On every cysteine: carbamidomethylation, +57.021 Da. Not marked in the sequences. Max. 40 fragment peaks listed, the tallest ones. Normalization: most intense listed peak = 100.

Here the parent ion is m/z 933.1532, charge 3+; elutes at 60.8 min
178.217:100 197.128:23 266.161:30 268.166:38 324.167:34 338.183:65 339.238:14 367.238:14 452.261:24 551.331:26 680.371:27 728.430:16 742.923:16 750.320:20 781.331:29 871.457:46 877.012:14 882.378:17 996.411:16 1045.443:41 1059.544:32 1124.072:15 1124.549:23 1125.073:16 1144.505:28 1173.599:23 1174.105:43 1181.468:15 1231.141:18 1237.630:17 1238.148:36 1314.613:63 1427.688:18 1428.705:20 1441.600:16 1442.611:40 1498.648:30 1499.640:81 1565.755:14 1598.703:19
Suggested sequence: SVHKVEPITK(+114.04)HIGLVYSGMGPDYR
Chance of being right: 0.90
Molecular formula: C125H197N35O36S
Calculated mass: 2796.4381 Da
Bonds covered: 10 of 23
Source protein: Proteasome subunit alpha type-2 (PSMA2, P25787)
Taxon: Homo sapiens
Residues whose order the peaks leave open: S1-H3, P7-H11, G13-L14, S17-D22, Y23-R24
Ions assigned:
y2: 338.183
y8: 882.378
y9: 1045.443
y10: 1144.505
y12: 1314.613
y13: 1427.688
y18++: 1059.544
y19++: 1124.072
y20++: 1173.599
y21++: 1237.630
b3: 324.167
b4: 452.261
b5: 551.331
b6: 680.371
b15++: 877.012
y20++ isotope: 1174.105

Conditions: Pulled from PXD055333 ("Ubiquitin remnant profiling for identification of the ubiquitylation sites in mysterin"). Sample species: Homo sapiens. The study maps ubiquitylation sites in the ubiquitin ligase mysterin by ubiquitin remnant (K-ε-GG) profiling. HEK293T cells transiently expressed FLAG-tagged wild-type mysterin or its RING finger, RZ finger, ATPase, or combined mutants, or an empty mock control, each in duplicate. Sample conditions: strain: HEK293T; material: cells; genotype: mysterin RING finger and ATPase mutant (H4014N/K2426A/K2775A) overexpression; extract: K-ε-GG ubiquitin remnant peptide enrichment. Protease for the digest: trypsin. Spectra were acquired by HCD fragmentation; the instrument was Orbitrap Fusion Lumos.